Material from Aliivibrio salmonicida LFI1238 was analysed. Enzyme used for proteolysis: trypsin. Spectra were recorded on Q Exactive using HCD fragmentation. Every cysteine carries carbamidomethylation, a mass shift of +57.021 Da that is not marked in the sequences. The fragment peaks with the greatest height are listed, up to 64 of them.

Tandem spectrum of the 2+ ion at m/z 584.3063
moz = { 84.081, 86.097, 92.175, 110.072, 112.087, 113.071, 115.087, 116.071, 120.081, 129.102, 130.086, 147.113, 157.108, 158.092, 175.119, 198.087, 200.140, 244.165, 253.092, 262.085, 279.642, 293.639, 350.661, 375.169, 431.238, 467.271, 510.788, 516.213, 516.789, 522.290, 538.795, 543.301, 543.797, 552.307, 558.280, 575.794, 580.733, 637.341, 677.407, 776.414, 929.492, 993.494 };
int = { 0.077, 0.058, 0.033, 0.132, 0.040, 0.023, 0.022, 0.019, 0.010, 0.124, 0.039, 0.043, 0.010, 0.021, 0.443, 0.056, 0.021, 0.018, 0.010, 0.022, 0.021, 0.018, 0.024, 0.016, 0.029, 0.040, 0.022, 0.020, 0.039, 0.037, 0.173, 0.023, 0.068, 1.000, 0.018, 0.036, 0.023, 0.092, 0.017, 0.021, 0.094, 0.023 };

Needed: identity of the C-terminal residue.
That is arginine (R).

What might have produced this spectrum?
M(ox)NIRPLHDR
ID confidence: almost certain

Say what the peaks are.
mz,ion
86.097,imm. L/I
110.072,imm. H
112.087,imm. R-NH3
157.108,y_1-H2O
158.092,y_1-NH3
175.119,y_1
198.087,b_2-CH4SO
262.085,b_2
375.169,b_3
467.271,b_4-CH4SO
510.788,y_8²⁺
552.307,precursor-CH4SO²⁺
575.794,precursor-NH3²⁺
637.341,y_5
677.407,b_6-CH4SO
776.414,y_6-NH3
929.492,b_8-CH4SO
993.494,b_8

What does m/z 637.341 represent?
The peak at m/z 637.341 belongs to y_5, i.e. the last 5 residues (PLHDR), charge 1+.

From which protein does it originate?
Co-chaperonin GroES (groES, B6ENX1), residues 1 to 9.

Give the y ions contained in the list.
y1, y5 and y8.